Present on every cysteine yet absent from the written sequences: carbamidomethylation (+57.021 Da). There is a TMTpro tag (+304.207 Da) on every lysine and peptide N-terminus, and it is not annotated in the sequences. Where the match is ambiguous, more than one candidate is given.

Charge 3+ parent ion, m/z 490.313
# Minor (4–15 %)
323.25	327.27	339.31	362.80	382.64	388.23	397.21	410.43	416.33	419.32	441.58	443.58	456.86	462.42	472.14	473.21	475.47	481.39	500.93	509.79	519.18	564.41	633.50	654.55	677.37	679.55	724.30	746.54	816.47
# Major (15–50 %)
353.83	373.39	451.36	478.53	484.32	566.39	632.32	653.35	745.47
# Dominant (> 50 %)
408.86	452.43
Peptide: TIILASDK, 99%
Monoisotopic mass: 1467.9158 Da | Backbone bonds with an ion: 6 of 7 | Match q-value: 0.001 | Neutral mass: 1467.917 Da | Order taken from the database: T1-I2
Assigned peaks:
451.36 → y1
566.39 → y2
653.35 → y3
327.27 → y3^2
724.30 → y4
362.80 → y4^2
419.32 → y5^2
519.18 → b2
632.32 → b3
745.47 → b4
373.39 → b4^2
816.47 → b5
408.86 → b5^2
452.43 → b6^2
509.79 → b7^2
353.83 → y4-H2O^2
410.43 → y5-H2O^2
500.93 → b7-H2O^2
484.32 → prec-H2O^3
633.50 → b3 M+1
746.54 → b4 M+1

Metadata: Sampled organism(s): Mus musculus. Cleavage enzyme: trypsin. The instrument was Orbitrap Eclipse, and the fragmentation method was CID. Fragment tolerance: 0.5 m/z.